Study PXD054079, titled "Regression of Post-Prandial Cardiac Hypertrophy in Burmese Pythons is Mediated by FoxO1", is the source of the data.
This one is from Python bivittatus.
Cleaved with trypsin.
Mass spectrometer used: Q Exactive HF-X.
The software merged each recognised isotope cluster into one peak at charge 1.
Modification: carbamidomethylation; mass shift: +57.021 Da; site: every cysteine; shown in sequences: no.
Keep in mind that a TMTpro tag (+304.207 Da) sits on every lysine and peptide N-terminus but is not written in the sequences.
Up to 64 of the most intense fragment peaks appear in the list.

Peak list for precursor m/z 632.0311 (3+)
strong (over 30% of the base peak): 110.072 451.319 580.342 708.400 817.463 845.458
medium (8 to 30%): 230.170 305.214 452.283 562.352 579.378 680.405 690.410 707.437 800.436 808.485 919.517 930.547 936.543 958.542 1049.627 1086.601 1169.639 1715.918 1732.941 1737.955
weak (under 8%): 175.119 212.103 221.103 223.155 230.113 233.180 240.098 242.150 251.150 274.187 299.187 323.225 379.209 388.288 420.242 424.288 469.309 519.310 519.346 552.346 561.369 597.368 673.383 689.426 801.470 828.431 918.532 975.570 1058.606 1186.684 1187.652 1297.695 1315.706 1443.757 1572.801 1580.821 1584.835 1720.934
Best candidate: FQQHIQTQQK
How sure: very strong
Modifications: only the fixed ones; Elemental formula: C72[13C]14H138N20[15N]4O23; Intensity explained: 83%; Bonds covered: 9 of 9; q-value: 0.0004; Source protein: non-specific serine/threonine protein kinase (LOC103054899, A0A9F2WEF7); Position in protein: 536-545; Species: Python bivittatus; Observed mass: 1893.071 Da; Residues the ladder does not order: none
Fragment assignments: Imm-H at 110.072, internal QT-H2O at 212.103, internal HI-CO at 223.155, internal QT at 230.113, internal IQ at 242.150, internal HI at 251.150, cleaved tag at 305.214, internal QHI at 379.209, a1 at 424.288, y1 at 451.319, b1 at 452.283, a2 at 552.346, y2-H2O at 561.369, y2-NH3 at 562.352, y2 at 579.378, b2 at 580.342, a3 at 680.405, y3-H2O at 689.426, y3-NH3 at 690.410, y3 at 707.437, b3 at 708.400, y4 at 808.485, a4 at 817.463, b4-NH3 at 828.431, b4 at 845.458, y5-H2O at 918.532, y5-NH3 at 919.517, a5 at 930.547, y5 at 936.543, b5 at 958.542, y6 at 1049.627, a6 at 1058.606, b6 at 1086.601, b7-H2O at 1169.639, y7 at 1186.684, b7 at 1187.652, b8-H2O at 1297.695, b8 at 1315.706, b9 at 1443.757